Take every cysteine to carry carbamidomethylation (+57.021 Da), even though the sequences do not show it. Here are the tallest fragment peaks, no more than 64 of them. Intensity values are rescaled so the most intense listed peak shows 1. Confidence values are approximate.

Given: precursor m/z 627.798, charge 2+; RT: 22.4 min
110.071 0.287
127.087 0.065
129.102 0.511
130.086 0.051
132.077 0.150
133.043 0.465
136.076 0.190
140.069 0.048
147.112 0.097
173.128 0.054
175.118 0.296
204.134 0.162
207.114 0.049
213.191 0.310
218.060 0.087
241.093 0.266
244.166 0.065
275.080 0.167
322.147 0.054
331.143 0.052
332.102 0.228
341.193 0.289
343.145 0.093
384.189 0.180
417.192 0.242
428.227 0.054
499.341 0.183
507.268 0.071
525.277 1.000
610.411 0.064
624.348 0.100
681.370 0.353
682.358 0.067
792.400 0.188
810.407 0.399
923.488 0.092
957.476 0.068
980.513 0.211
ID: GGCGLEGVPSHGK
Estimated probability: 0.99
Chemical formula: C51H83N17O18S; Share of listed intensity explained: 67%; Bonds covered: 10 of 12; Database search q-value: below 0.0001; From protein: Uncharacterized protein (DPMN_159604, A0A9D4IQV8); Position in protein: 510-522; Stretches of unproven order: G1-C3
Peak identities:
110.071 0.287 "imm(H)"
127.087 0.065 "?"
129.102 0.511 "y1-H2O+"
130.086 0.051 "y1-NH3+"
132.077 0.150 "?"
133.043 0.465 "imm(C(cam))"
136.076 0.190 "?"
140.069 0.048 "?"
147.112 0.097 "y1+"
173.128 0.054 "?"
175.118 0.296 "?"
204.134 0.162 "y2+"
207.114 0.049 "?"
213.191 0.310 "?"
218.060 0.087 "int. GC"
241.093 0.266 "?"
244.166 0.065 "?"
275.080 0.167 "b3+"
322.147 0.054 "?"
331.143 0.052 "int. CGL"
332.102 0.228 "b4+"
341.193 0.289 "y3+"
343.145 0.093 "?"
384.189 0.180 "?"
417.192 0.242 "?"
428.227 0.054 "y4+"
499.341 0.183 "?"
507.268 0.071 "y5-H2O+"
525.277 1.000 "y5+"
610.411 0.064 "?"
624.348 0.100 "y6+"
681.370 0.353 "y7+"
682.358 0.067 "?"
792.400 0.188 "y8-H2O+"
810.407 0.399 "y8+"
923.488 0.092 "y9+"
957.476 0.068 "?"
980.513 0.211 "y10+"

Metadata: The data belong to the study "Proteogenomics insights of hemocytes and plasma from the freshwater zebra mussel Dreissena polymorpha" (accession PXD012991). Sample source (organism): Dreissena polymorpha. Proteins run briefly into SDS-PAGE, excised as a single band, trypsin digested; peptides analysed by LC-MS/MS on a Q Exactive HF. Protease: trypsin.